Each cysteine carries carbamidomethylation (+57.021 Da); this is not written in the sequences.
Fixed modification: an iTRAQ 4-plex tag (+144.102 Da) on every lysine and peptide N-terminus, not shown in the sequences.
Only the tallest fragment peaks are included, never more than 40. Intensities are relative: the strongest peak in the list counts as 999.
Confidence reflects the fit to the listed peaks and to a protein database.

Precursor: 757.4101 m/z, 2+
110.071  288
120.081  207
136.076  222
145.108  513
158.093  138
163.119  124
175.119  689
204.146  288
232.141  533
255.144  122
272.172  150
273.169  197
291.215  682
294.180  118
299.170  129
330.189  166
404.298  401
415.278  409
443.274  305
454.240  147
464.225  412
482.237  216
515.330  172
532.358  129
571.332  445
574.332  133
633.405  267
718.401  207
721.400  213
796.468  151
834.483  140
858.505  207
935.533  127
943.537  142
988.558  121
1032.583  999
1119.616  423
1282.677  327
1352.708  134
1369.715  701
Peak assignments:
  1032.58 y_9
  175.12 y_1
  232.14 b_1
  145.11 cleaved tag
  1119.62 y_10
  464.23 b_3-18
  1282.68 y_11
  204.15 a_1
  136.08 Imm-Y
  482.24 b_3
  721.40 y_6
  120.08 Imm-F
  454.24 a_3
  834.48 y_7
  158.09 y_1-17
  574.33 y_5
  935.53 y_8
Interpretation: SYSPTLFAQTVR (99%)
Mods: only the fixed ones
Molecular formula: C66[13C]3H108N17[15N]O20
Calculated monoisotopic mass: 1512.8058 Da
Intensity explained: 50%
Measured neutral mass: 1512.806 Da

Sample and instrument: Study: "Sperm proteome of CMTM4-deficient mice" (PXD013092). The sample was prepared from Mus musculus. Proteolysis: trypsin. The experiment used Q Exactive as its mass spectrometer.